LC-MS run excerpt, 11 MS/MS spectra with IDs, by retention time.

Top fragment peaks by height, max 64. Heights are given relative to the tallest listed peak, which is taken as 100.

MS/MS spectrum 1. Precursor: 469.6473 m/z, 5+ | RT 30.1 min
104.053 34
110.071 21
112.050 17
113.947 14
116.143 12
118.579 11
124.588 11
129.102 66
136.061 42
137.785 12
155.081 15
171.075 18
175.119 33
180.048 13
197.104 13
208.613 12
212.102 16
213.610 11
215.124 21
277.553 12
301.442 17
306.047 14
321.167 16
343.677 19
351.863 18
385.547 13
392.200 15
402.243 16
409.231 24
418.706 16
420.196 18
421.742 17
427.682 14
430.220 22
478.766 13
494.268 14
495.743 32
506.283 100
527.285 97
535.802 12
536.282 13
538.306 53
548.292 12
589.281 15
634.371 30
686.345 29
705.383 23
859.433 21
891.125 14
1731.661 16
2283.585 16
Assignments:
175.119	y(1) +R
409.231	y(3) +PH
506.283	y(4) +P
634.371	y(5) +K
421.742	y(7)^2 +HA
478.766	y(9)^2 +GG
527.285	y(10)^2 +P
351.863	y(10)^3
385.547	y(11)^3 +T
418.706	b(10)^2
495.743	b(12)^2 +PG
392.200	y(3)-NH3
686.345	b(16)-NH3^2
155.081	internal PG
212.102	internal PGG
420.196	internal PGGHA
494.268	internal PKPGGG
548.292	internal PGGHAK
104.053	imm M
110.071	imm H
Putative peptide: MPGGPKPGGGPGLSTPGGHAKPPHR
ID confidence: 90%
PTMs: none; Chemical formula: C102H162N34O28S; Calculated mass: 2343.2019 Da; Error: -0.7 ppm; Precursor neutral mass: 2343.200 Da

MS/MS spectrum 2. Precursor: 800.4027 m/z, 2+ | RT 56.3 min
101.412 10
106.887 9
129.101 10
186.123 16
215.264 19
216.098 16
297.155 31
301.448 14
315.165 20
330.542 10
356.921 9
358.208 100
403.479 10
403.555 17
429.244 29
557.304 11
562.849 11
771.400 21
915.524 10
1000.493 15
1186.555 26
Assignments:
358.208	y(4)
429.244	y(5) +A
557.304	y(7) +GA
771.400	y(9) +VD
1000.493	y(11) +TQ
1186.555	y(13) +DA
315.165	b(3) +VTN
129.101	y(1)-H2O
186.123	y(2)-H2O
297.155	b(3)-H2O
216.098	internal TN
Putative peptide: VTNVDATQVDGAAPGGK
ID confidence: 90%
PTMs: none; Chemical formula: C66H110N20O26; Calculated mass: 1598.7900 Da; Error: +0.5 ppm; Precursor neutral mass: 1598.791 Da

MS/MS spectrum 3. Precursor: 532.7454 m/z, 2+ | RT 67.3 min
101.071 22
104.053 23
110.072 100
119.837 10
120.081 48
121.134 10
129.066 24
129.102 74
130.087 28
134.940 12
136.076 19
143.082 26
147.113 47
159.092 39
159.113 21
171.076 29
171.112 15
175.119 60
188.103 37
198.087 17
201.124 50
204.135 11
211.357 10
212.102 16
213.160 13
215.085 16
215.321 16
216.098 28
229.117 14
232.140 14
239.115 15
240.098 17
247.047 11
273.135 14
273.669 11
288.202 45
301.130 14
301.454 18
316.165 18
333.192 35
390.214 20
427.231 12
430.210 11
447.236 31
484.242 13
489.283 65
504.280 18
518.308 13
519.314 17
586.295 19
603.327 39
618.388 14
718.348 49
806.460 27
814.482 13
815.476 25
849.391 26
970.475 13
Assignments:
147.113	y(1) +K
333.192	y(2) +W
447.236	y(3) +N
603.327	y(5) +GV
718.348	y(6) +D
849.391	y(7) +M
216.098	b(2) +NT
129.102	y(1)-H2O
130.087	y(1)-NH3
316.165	y(2)-NH3
430.210	y(3)-NH3
586.295	y(5)-NH3
198.087	b(2)-H2O
188.103	a(2)
104.053	imm M
159.092	imm W
Putative peptide: NTMDGVNWK
ID confidence: 99%
PTMs: none; Chemical formula: C45H69N13O15S; Calculated mass: 1063.4757 Da; Error: +0.5 ppm; Precursor neutral mass: 1063.476 Da

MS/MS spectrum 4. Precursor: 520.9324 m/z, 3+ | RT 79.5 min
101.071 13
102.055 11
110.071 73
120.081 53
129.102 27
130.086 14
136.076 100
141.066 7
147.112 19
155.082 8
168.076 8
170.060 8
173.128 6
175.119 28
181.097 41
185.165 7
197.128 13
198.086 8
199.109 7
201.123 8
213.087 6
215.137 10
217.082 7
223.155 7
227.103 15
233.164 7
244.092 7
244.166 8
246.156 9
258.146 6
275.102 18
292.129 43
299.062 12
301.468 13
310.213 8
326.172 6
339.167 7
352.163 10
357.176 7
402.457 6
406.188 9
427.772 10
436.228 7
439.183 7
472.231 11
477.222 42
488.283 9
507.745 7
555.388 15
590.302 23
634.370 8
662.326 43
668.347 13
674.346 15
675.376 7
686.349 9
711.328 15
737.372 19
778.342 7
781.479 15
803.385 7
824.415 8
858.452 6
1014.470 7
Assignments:
175.119	y(1) +R
246.156	y(2) +A
406.188	y(3) +C(+57.02)
477.222	y(4) +A
590.302	y(5) +L
737.372	y(6) +F
711.328	b(7)
824.415	b(8) +I
326.172	internal PDI
439.183	internal PEPD
102.055	imm E
120.081	imm F
Putative peptide: SGKPEPDIFLAC(+57.02)AR
ID confidence: 99%
PTMs: carbamidomethylation on C12; Chemical formula: C68H109N19O21S; Calculated mass: 1559.7766 Da; Error: -0.8 ppm; Precursor neutral mass: 1559.775 Da

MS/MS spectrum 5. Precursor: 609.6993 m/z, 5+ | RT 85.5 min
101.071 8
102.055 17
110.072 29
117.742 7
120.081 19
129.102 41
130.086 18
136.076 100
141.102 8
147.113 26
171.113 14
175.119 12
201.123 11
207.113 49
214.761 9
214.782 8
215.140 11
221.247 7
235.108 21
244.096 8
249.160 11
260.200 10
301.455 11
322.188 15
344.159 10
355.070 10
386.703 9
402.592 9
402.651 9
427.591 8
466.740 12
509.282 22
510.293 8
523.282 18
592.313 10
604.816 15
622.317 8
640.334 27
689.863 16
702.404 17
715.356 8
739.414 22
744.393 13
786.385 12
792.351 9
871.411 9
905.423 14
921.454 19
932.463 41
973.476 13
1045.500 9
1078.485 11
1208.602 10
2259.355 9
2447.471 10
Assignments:
147.113	y(1) +K
509.282	y(4) +PQH
932.463	y(8)
466.740	y(8)^2
523.282	y(9)^2 +I
1208.602	y(10) +Y
604.816	y(10)^2
640.334	y(11)^2 +A
689.863	y(12)^2 +V
235.108	b(2) +AY
129.102	y(1)-H2O
130.086	y(1)-NH3
207.113	a(2)
171.113	internal VA
101.071	imm Q
102.055	imm E
110.072	imm H
136.076	imm Y
Putative peptide: AYGSYEELAKDPNVEVAYIGTQHPQHK
ID confidence: 90%
PTMs: none; Chemical formula: C136H202N36O44; Calculated mass: 3043.4676 Da; Error: -2.4 ppm; Precursor neutral mass: 3043.460 Da

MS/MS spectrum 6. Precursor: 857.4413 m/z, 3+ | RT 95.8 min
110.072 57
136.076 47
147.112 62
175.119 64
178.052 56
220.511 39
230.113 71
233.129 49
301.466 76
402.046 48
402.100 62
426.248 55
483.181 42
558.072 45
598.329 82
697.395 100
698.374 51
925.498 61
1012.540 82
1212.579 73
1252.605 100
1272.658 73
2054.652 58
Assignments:
175.119	y(1) +R
426.248	y(4) +PGP
598.329	y(6) +AT
697.395	y(7) +V
925.498	y(9) +DI
1012.540	y(10) +S
1272.658	y(12) +PY
698.374	b(6)
230.113	internal TQ
136.076	imm Y
Putative peptide: KQQAIELTQEEPYSDIVATPGPR
ID confidence: 90%
PTMs: none; Chemical formula: C112H180N30O39; Calculated mass: 2569.3024 Da; Error: -0.1 ppm; Precursor neutral mass: 2569.302 Da

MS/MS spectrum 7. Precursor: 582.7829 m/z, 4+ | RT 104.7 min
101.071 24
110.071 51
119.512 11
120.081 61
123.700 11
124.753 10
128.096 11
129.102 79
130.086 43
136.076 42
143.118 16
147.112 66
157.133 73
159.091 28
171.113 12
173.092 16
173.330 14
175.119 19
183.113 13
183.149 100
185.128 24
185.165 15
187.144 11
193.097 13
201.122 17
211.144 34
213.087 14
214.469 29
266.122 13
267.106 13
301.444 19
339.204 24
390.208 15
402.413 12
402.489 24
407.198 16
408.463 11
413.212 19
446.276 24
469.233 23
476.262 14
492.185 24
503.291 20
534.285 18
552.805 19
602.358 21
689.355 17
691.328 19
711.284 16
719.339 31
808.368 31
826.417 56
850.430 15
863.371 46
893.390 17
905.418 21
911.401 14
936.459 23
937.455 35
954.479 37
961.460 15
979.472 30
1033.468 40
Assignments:
147.112	y(1) +K
413.212	y(3) +HE
691.328	y(5) +MF
863.371	y(7) +GD
1033.468	y(9) +GI
185.128	b(2) +AL
711.284	b(6)
911.401	b(8) +VT
129.102	y(1)-H2O
130.086	y(1)-NH3
893.390	b(8)-H2O
157.133	a(2)
110.071	imm H
120.081	imm F
Putative peptide: ALC(+57.02)NHDVTVTAIGIGDMFHEK
ID confidence: 90%
PTMs: carbamidomethylation on C3; Chemical formula: C100H158N28O32S2; Calculated mass: 2327.1038 Da; Error: -0.6 ppm; Precursor neutral mass: 2327.102 Da

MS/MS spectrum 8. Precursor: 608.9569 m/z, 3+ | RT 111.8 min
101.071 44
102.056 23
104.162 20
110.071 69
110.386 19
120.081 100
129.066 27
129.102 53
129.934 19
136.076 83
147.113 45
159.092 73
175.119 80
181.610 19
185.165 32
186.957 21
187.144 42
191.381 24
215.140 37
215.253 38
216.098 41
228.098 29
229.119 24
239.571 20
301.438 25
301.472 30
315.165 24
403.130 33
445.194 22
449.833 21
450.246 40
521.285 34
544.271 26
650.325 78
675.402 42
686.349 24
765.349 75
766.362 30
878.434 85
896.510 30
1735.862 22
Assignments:
175.119	y(1) +R
450.246	y(3) +FQ
521.285	y(4) +A
650.325	y(5) +E
765.349	y(6) +D
878.434	y(7) +L
544.271	b(6)
228.098	b(3)-H2O
101.071	imm Q
102.056	imm E
120.081	imm F
Putative peptide: SSAAQVGC(+57.02)SVLDEAFQR
ID confidence: 90%
PTMs: carbamidomethylation on C8; Chemical formula: C75H121N23O28S; Calculated mass: 1823.8472 Da; Error: +0.9 ppm; Precursor neutral mass: 1823.849 Da

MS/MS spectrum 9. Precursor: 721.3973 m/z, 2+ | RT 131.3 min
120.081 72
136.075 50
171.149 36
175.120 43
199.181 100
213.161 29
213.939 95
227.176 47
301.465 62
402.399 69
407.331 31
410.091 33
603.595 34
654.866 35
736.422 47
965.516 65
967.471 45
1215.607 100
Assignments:
175.120	y(1) +R
736.422	y(6)
965.516	y(8) +TQ
1215.607	y(10) +SY
227.176	b(2) +II
199.181	a(2)
120.081	imm F
136.075	imm Y
Putative peptide: IISYTQGFMLLR
ID confidence: 90%
PTMs: none; Chemical formula: C67H108N16O17S; Calculated mass: 1440.7799 Da; Error: +0.1 ppm; Precursor neutral mass: 1440.780 Da

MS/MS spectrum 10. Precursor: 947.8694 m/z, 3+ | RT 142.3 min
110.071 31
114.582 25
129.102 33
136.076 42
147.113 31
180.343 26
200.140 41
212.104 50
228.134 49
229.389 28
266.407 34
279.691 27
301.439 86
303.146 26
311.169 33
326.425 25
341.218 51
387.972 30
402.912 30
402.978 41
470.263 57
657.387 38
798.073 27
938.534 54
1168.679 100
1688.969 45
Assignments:
147.113	y(1) +K
657.387	y(6)
1168.679	y(11)
1688.969	y(16)
228.134	b(2) +NL
341.218	b(3) +L
470.263	b(4) +E
129.102	y(1)-H2O
200.140	a(2)
311.169	internal PNV
Putative peptide: NLLEISGPETVPLPNVPSITLPSKPTK
ID confidence: 90%
PTMs: none; Chemical formula: C129H217N31O40; Calculated mass: 2840.5899 Da; Error: -1.2 ppm; Precursor neutral mass: 2840.586 Da

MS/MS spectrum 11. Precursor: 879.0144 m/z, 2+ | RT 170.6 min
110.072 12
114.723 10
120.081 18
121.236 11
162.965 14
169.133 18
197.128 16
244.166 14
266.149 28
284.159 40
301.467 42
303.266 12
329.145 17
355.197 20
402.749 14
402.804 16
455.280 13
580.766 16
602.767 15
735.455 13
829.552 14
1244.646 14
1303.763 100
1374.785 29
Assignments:
829.552	y(7)
1303.763	y(11)
1374.785	y(12) +A
197.128	b(2) +VP
284.159	b(3) +S
266.149	b(3)-H2O
169.133	a(2)
355.197	internal PSVA
120.081	imm F
Putative peptide: VPSVAPFETLTITLLR
ID confidence: 90%
PTMs: none; Chemical formula: C82H137N19O23; Calculated mass: 1756.0135 Da; Error: +0.4 ppm; Precursor neutral mass: 1756.014 Da

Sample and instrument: The origin of the sample is Sus scrofa domesticus. Peptides were generated by digestion with trypsin. The spectra come from Q Exactive HF, and fragmentation was by HCD.